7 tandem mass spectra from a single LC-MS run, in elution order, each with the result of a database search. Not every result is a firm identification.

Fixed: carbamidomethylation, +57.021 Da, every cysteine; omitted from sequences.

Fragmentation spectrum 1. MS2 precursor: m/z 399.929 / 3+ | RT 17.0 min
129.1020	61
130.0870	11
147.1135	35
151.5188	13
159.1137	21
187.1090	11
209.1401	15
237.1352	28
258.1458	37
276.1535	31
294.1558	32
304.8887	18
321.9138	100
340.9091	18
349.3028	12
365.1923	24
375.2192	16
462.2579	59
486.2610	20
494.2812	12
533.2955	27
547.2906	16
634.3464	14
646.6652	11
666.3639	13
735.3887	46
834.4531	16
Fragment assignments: nothing assigned
Leading candidate: unassigned

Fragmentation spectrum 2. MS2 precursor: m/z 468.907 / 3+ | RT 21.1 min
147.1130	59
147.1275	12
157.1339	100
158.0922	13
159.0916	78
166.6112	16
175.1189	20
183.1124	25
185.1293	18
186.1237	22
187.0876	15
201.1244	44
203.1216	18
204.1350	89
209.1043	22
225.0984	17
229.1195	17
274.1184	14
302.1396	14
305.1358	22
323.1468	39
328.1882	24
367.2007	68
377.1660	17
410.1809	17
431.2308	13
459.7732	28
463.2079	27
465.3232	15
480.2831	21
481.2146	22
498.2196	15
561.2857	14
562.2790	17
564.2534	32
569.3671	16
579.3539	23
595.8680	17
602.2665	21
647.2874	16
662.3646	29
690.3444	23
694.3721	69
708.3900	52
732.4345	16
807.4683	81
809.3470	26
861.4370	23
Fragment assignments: nothing assigned
Leading candidate: unassigned

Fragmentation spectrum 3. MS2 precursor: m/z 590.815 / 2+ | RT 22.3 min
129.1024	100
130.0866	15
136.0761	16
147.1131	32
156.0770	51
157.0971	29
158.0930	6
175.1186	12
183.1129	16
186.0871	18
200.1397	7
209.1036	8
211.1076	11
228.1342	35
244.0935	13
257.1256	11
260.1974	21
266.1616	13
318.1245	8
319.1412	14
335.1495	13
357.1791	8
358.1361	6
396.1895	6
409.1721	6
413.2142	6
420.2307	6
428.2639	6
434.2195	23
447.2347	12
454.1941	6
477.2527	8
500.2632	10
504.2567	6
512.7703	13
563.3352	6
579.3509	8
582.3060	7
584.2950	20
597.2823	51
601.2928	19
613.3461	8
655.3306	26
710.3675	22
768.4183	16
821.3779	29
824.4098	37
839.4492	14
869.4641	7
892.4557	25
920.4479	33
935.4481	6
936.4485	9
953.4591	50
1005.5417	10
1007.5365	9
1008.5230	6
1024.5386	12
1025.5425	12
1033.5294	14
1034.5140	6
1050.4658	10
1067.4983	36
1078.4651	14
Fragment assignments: nothing assigned
Leading candidate: unidentified
Some peaks fit a peptide that may have been co-isolated: INENLYVCR (2+), giving y(1) 175.12, b(2) 228.13, y(2) 335.15, b(3) 357.18, y(3) 434.22, y(4) 597.28, y(5) 710.37, y(6) 824.41, y(8) 1067.50

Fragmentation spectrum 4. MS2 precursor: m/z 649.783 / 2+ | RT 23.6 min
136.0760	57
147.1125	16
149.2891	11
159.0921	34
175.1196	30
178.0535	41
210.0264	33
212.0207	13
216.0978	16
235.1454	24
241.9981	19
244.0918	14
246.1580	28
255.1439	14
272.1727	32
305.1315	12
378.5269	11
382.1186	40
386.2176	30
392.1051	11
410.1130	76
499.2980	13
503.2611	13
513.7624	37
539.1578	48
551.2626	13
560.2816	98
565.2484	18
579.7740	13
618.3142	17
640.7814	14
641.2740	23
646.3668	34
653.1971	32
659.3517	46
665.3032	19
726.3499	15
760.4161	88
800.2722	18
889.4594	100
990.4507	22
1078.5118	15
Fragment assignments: nothing assigned
Leading candidate: none found

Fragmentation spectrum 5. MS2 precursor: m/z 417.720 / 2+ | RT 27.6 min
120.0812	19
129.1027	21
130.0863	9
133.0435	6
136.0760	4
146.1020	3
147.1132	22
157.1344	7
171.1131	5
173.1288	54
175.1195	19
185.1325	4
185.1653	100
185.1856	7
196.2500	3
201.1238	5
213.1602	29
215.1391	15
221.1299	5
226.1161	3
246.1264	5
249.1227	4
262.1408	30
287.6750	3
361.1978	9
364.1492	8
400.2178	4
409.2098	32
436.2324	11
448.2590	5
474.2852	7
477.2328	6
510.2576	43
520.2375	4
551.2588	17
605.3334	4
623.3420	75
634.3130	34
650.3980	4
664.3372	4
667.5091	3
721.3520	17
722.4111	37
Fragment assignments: nothing assigned
Leading candidate: none found

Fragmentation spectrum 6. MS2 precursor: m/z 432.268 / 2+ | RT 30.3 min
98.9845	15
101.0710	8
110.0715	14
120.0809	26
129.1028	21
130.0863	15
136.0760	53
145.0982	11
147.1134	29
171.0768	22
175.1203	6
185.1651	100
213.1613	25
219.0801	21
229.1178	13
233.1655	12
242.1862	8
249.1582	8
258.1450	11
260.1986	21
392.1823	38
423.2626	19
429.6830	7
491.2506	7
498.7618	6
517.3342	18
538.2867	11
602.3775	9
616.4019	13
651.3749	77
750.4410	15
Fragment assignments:
147.11 → y(1)
260.20 → y(2)
423.26 → y(3)
538.29 → y(4)
651.37 → y(5)
750.44 → y(6)
213.16 → b(2)
129.10 → y(1)-18
130.09 → y(1)-17
242.19 → y(2)-18
185.17 → a(2)
229.12 → int. LD
392.18 → int. LDY
491.25 → int. VLDY
136.08 → imm. Y
Leading candidate: LVLDYIK
Confidence in the match: 0.95
Calculated mass: 862.5164 Da | Explained intensity: 68% | Bonds covered: 6 of 6

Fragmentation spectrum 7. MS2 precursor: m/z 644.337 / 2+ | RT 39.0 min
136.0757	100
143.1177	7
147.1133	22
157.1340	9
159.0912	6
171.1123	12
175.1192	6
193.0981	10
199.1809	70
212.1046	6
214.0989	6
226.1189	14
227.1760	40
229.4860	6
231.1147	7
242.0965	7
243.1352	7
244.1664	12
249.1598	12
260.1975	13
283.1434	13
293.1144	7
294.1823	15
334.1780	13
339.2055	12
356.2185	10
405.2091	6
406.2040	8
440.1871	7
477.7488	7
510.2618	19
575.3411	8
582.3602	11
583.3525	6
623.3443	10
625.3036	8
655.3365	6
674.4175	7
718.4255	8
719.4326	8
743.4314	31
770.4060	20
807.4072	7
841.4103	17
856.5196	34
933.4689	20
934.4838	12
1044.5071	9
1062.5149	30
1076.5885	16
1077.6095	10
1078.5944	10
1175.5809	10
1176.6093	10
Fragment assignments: nothing assigned
Leading candidate: no peptide assigned

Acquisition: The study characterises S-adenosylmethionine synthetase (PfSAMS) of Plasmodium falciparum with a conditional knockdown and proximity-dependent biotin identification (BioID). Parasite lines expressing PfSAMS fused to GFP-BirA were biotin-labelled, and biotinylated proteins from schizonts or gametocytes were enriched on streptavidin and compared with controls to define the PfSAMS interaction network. Proteolysis was carried out with trypsin. Fragmented using HCD.